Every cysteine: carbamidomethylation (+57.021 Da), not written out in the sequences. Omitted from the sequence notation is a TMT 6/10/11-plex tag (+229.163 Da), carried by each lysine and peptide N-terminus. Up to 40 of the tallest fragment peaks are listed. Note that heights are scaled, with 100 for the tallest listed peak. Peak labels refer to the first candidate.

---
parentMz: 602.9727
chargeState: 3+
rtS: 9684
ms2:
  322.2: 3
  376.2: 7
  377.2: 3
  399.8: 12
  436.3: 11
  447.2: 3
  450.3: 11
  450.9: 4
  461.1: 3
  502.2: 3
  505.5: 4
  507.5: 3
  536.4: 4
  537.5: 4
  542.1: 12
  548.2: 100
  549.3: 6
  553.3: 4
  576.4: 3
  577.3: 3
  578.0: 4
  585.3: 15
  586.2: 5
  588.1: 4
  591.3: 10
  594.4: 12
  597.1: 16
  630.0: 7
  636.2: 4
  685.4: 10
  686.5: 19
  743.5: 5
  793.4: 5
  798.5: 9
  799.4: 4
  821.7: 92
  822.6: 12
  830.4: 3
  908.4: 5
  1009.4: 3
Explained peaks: 322.2 (y2) | 399.8 (b6++) | 436.3 (y3) | 450.3 (b7++) | 630.0 (b10++) | 685.4 (b5) | 686.5 (b11++) | 743.5 (b12++) | 793.4 (y6) | 798.5 (b6) | 799.4 (b6 isotope) | 821.7 (b13++) | 908.4 (y7) | 1009.4 (y8)
Proposed peptide: TDPAALTDDEINRF
ID confidence: 99%
Competing matches: nothing close
Molecular formula: C75[13C]4H124N19[15N]O28
Precursor mass error: -2.0 ppm
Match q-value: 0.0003
Neutral mass: 1805.896 Da
Order taken from the database: T1-A5, D9-E10

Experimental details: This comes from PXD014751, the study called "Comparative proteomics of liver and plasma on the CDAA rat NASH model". The sample was taken from Rattus norvegicus. Experimental condition: strain: Han Wistar (RjHan:WI); time: 12 weeks on diet; diet: CDAA and CSAA animals mixed in one TMT plex. For digestion, trypsin was used. Instrument used: Orbitrap Fusion Lumos. Fragmentation used: CID. Fragment tolerance: 0.5 m/z.